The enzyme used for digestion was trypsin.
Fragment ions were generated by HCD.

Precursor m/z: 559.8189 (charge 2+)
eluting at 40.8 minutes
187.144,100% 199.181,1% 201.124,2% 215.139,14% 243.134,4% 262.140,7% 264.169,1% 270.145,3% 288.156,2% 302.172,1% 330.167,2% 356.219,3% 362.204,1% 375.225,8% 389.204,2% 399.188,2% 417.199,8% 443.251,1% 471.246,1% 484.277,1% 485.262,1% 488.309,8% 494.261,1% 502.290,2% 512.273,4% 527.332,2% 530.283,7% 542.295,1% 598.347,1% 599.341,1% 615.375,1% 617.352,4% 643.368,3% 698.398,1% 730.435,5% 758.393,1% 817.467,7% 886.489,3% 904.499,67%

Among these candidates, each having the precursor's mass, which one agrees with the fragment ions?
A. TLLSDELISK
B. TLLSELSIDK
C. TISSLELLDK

Option C.

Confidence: 99%
Marked peaks: a2 (187.144) | internal-IS (201.124) | b2 (215.139) | internal-LE (243.134) | y2 (262.140) | internal-ISS-H2O (270.145) | internal-ISS (288.156) | b3 (302.172) | internal-SLE (330.167) | internal-LEL (356.219) | y3 (375.225) | b4 (389.204) | internal-SSLE (417.199) | internal-SLEL (443.251) | internal-ELLD (471.246) | b5-H2O (484.277) | y4 (488.309) | b5 (502.290) | y5-H2O (599.341) | y5 (617.352) | y6 (730.435) | y7 (817.467) | y8-H2O (886.489) | y8 (904.499)